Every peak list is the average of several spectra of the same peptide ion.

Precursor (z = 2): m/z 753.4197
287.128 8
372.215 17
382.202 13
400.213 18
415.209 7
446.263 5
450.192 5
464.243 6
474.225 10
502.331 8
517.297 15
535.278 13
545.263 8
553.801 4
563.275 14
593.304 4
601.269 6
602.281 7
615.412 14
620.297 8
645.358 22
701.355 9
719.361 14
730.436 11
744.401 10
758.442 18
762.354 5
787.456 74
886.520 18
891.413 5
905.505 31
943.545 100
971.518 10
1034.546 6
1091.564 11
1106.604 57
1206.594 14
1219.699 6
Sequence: AGASLYGVGDLTLLR
ID confidence: 0.99
Competing matches: none close
Modified residues: none | Elemental formula: C67H112N18O21 | Calculated mass: 1504.8249 Da | Share of listed intensity explained: 75%
Ions assigned: 502.331 [y4], 615.412 [y5], 730.436 [y6], 787.456 [y7], 886.520 [y8], 943.545 [y9], 1106.604 [y10], 553.801 [y10++], 1219.699 [y11], 287.128 [b4], 400.213 [b5], 563.275 [b6], 620.297 [b7], 719.361 [b8], 891.413 [b10], 645.358 [y12-NH3++], 382.202 [b5-H2O], 545.263 [b6-H2O], 602.281 [b7-H2O], 701.355 [b8-H2O], 372.215 [a5], 535.278 [a6], 744.401 [p-H2O++]

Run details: In terms of species, the sample is from Zea mays. Precursors were fragmented using CID.